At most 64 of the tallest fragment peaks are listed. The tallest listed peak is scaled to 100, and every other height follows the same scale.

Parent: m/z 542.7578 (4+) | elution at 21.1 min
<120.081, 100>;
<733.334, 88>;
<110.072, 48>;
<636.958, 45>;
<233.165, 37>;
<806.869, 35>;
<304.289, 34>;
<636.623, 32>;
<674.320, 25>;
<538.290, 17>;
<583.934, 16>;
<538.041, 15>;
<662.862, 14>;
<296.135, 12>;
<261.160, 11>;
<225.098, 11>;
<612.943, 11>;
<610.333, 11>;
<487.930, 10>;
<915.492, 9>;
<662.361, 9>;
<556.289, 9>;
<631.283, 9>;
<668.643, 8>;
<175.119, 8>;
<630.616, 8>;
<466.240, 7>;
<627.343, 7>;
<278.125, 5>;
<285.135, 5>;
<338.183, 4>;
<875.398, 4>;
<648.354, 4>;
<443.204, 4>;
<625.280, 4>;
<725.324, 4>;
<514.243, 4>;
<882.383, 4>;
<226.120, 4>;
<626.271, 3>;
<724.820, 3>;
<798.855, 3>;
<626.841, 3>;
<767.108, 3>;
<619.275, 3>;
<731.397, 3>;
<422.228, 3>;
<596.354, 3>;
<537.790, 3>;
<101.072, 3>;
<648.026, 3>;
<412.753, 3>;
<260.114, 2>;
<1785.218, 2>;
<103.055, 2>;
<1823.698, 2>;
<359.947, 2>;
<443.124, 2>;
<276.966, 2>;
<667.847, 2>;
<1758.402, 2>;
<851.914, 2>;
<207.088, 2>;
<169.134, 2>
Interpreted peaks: 175.119 y1 +R | 338.183 y2 +Y | 466.240 y3 +Q | 626.271 y4 +C[+57.0215] | 882.383 y6 +QQ | 733.334 y11²⁺ | 806.869 y12²⁺ +F | 875.398 y13²⁺ +H | 583.934 y13³⁺ | 612.943 y14³⁺ +S | 636.623 y15³⁺ +A | 674.320 y16³⁺ +L | 261.160 b2 +FL | 556.289 b5 +ASH | 619.275 y9-NH3²⁺ | 724.820 y11-NH3²⁺ | 233.165 a2 | 207.088 int. SH-H2O | 225.098 int. SH | 278.125 int. ASH-H2O | 285.135 int. HF | 296.135 int. ASH | 443.204 int. ASHF | 101.072 immonium Q | 110.072 immonium H | 120.081 immonium F | 636.958 y15³⁺ iso1 | 725.324 y11-NH3²⁺ iso1
Candidate: FLASHFPNRTDQQC[+57.0215]QYR
Certainty: very high
Other possibilities: none
PTMs: carbamidomethylation on C14 | Chemical formula: C94H138N30O28S | Calculated monoisotopic mass: 2167.0018 Da | Intensity explained: 71% | Protein's organism: Homo sapiens | Observed mass: 2167.002 Da

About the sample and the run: Sampled organism(s): Homo sapiens. Conditions of this sample: strain: U2OS; material: cells; method: Q Exactive HF; fraction: F6. Enzyme used for proteolysis: trypsin. The fragments were produced by HCD.